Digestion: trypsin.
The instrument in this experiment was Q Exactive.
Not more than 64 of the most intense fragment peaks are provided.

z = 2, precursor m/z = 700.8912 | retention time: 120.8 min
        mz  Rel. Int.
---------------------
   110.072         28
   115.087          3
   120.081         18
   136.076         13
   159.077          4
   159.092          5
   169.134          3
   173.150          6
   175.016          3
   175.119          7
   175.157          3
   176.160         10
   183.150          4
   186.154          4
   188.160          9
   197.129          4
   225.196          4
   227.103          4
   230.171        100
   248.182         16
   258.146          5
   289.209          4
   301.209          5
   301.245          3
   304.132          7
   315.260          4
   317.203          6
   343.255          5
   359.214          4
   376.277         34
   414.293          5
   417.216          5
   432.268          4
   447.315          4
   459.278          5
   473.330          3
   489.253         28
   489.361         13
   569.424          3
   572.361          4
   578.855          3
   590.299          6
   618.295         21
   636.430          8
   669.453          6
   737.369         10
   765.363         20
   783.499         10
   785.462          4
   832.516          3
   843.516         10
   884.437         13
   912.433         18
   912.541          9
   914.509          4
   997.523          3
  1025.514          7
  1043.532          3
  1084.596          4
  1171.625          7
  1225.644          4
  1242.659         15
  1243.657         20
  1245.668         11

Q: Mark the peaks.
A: 376.28 -> y1 +K(tmt), 489.36 -> y2 +L, 636.43 -> y3 +F, 783.50 -> y4 +F, 912.54 -> y5 +E, 1084.60 -> y7 +GD, 317.20 -> b1 +(tmt)-S, 489.25 -> b3 +GD, 618.30 -> b4 +E, 765.36 -> b5 +F, 912.43 -> b6 +F, 1025.51 -> b7 +L, 289.21 -> a1, 590.30 -> a4, 737.37 -> a5, 884.44 -> a6, 997.52 -> a7, 120.08 -> immonium F, 230.17 -> intact tag

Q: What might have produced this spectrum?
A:
1. (tmt)-SGDEFFLK(tmt) (secure, 99%)